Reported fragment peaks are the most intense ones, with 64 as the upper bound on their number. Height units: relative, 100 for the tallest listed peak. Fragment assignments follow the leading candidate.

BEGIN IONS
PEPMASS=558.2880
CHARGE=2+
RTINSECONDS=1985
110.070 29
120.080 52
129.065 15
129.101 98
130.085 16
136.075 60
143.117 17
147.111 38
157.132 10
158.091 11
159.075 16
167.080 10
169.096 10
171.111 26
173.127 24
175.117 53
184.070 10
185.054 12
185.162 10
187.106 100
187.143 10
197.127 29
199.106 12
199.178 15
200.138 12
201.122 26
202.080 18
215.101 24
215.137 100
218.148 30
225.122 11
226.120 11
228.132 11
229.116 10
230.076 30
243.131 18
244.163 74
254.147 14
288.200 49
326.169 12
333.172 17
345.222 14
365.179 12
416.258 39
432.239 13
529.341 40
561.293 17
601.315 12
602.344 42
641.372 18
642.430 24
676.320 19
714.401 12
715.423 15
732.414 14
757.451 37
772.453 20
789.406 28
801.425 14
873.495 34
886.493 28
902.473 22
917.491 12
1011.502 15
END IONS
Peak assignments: y1-NH3 = 158.091, y1 = 175.117, a2 = 202.080, b2 = 230.076, y3 = 345.222, y4 = 416.258, y5 = 529.341, y6 = 642.430, y7 = 757.451, y8 = 886.493
Proposed sequence: NDEDLLAAVR (0.99)
Calculated monoisotopic mass: 1114.5619 Da
Backbone bonds with an ion: 7 of 9
Precursor neutral mass: 1114.561 Da

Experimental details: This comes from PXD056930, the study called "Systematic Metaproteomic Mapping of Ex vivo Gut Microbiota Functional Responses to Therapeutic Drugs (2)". Experimental condition: organism: human gut metagenome; material: feces (ex vivo cultured gut microbiota). Enzyme used for proteolysis: trypsin. Acquisition: HCD on Orbitrap Exploris 480.